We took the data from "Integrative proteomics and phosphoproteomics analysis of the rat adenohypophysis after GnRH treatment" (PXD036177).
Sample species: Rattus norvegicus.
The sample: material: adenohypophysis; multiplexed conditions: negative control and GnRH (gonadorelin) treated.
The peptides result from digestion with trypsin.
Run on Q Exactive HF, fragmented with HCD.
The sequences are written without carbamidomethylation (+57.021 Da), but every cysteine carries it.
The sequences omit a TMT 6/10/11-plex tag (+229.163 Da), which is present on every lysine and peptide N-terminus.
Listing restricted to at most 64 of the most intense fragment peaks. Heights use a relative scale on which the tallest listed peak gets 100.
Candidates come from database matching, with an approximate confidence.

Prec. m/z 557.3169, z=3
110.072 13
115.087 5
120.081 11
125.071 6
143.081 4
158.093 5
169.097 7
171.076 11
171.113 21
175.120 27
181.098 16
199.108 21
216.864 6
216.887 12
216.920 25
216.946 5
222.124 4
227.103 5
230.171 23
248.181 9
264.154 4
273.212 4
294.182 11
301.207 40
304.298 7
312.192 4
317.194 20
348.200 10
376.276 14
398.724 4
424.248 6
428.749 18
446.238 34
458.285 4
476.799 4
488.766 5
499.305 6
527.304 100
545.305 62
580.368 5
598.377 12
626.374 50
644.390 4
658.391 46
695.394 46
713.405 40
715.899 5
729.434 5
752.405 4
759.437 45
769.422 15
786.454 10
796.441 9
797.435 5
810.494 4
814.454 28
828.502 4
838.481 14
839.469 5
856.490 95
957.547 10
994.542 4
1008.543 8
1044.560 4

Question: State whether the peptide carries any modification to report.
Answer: Yes (deamidation on Q3).

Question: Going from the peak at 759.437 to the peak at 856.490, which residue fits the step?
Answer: That is a gap of 97.053, so it matches proline (P) (residue mass 97.053).

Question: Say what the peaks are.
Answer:
ion	m/z
y1 +R	175.12
y3 +AA	317.19
y4 +E	446.24
y5 +V	545.31
y6 +L	658.39
y7 +T	759.44
y8 +P	856.49
y8(2+)	428.75
y9 +T	957.55
y10 +S	1044.56
b1 +A	301.21
b3 +PQ[Deamidated]	527.30
b4 +V	626.37
b5 +S	713.41
b6 +T	814.45
y1-NH3	158.09
y5-H2O(2+)	264.15
y8-H2O	838.48
y8-NH3	839.47
b5-H2O	695.39
b6-H2O	796.44
b6-NH3	797.44
b8-H2O	994.54
a1	273.21
a3	499.31
a4	598.38
a6	786.45
internal-AA-CO	115.09
internal-AA	143.08
internal-TP-CO	171.11
internal-TP-H2O	181.10
internal-TP	199.11
internal-PQ[Deamidated]	227.10
internal-PTL-H2O	294.18
internal-PTL	312.19
tag ion	230.17

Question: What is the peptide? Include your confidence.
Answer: APQ[Deamidated]VSTPTLVEAAR (98%)

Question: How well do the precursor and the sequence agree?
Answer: m/z (calc) = 557.3156; error = +2.4 ppm.

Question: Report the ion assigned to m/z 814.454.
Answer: m/z: 814.454 | Ion: b6 | Description: the first 6 residues (APQVST), charge 1+

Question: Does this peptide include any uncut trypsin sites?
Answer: No missed sites.